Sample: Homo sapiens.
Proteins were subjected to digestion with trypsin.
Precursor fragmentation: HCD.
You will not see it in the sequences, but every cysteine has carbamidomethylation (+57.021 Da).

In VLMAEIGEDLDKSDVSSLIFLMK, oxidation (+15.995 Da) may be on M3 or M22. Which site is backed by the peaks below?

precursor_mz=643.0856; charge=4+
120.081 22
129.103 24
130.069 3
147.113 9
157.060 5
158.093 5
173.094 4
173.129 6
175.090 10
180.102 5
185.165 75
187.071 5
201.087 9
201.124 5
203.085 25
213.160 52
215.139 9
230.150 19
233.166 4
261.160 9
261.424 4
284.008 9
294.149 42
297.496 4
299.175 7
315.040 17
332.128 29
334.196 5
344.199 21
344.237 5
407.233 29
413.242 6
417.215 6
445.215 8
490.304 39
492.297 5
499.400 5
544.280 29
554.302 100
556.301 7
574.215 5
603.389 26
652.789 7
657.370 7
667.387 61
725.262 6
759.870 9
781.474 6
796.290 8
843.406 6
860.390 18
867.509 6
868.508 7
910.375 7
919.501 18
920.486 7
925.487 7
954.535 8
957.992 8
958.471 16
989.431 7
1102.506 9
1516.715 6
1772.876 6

A fit to y2 at 294.149, y4 at 554.302 and y5 at 667.387 is obtained with M22 and not with M3. M22 carries the modification: VLMAEIGEDLDKSDVSSLIFLM(+15.99)K.

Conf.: high
Peak identities:
mz,ion
554.302,y4
185.165,a2
667.387,y5
213.160,b2
294.149,y2
490.304,y4-CH4SO
332.128,int MAE
407.233,y3
544.280,b5
603.389,y5-CH4SO
203.085,int MA
129.103,y1-H2O
120.081,F immonium
344.199,b3
230.150,y2-CH4SO
175.090,int MA-CO
261.160,int IF
147.113,y1
201.087,int AE
445.215,int LMAE
954.535,y8
657.370,b6
1516.715,b14
843.406,b16-NH3 2+
173.129,int SL-CO
867.509,y7
201.124,int SL
334.196,y5 2+
187.071,int GE
233.166,int IF-CO
173.094,int AE-CO